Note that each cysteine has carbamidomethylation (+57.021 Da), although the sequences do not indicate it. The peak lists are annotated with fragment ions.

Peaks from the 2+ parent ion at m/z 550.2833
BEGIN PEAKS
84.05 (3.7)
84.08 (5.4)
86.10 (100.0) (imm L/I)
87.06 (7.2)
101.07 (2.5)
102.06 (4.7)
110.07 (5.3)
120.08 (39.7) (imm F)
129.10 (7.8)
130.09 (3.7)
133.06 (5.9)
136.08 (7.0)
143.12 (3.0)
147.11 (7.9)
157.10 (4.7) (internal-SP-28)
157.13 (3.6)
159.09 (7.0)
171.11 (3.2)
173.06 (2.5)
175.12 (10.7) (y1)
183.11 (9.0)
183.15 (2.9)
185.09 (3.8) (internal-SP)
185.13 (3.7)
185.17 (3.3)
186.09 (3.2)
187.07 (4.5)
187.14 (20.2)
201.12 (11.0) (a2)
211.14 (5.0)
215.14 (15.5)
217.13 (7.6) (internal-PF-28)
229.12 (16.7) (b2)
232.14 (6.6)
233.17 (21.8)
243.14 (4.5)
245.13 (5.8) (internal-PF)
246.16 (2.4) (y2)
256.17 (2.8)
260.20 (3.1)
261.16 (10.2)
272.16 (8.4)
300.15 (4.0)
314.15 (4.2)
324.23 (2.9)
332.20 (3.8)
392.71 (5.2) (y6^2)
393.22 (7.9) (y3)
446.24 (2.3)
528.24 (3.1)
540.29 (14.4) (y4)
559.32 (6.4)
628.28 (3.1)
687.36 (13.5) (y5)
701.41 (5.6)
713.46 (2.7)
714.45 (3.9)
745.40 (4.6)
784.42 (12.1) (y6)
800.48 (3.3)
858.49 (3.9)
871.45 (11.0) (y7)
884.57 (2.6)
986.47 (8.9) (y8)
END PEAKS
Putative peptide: IDSPFFFAR - confident, 99%
PTMs: none
Chemical formula: C54H74N12O13
Bonds covered: 8 of 8
From protein: CRAL-TRIO domain-containing protein (CELE_T03F7.7, Q8I4G3)
Position in protein: 33-41
Species: Caenorhabditis elegans
Observed mass: 1098.552 Da
Residues whose order the peaks leave open: none

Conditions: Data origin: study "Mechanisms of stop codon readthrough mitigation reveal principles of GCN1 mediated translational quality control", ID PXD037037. Species listed for the study: Caenorhabditis elegans and Homo sapiens. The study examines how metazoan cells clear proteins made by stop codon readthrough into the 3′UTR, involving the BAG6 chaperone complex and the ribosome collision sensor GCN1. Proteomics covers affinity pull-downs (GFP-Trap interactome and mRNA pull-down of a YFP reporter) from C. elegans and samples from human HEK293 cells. Protease used: trypsin. Acquisition details: instrument Q Exactive HF, fragmentation HCD.